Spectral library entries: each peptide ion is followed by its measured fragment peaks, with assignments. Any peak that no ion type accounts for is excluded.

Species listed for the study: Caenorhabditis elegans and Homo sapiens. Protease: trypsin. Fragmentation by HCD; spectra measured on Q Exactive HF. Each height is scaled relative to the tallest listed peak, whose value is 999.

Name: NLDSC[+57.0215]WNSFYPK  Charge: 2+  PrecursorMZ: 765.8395
MZ 120.081 INT 662 = F immonium
MZ 129.103 INT 412 = y_1-H2O
MZ 130.087 INT 253 = y_1-NH3
MZ 136.076 INT 404 = Y immonium
MZ 147.113 INT 499 = y_1
MZ 159.092 INT 139 = W immonium
MZ 200.140 INT 999 = a_2
MZ 211.108 INT 172 = b_2-NH3
MZ 226.153 INT 118 = y_2-H2O
MZ 228.134 INT 360 = b_2
MZ 244.166 INT 650 = y_2
MZ 407.229 INT 201 = y_3
MZ 641.334 INT 136 = y_5
MZ 755.379 INT 116 = y_6
MZ 941.455 INT 113 = y_7
MZ 1303.542 INT 129 = y_10
Confidence: firm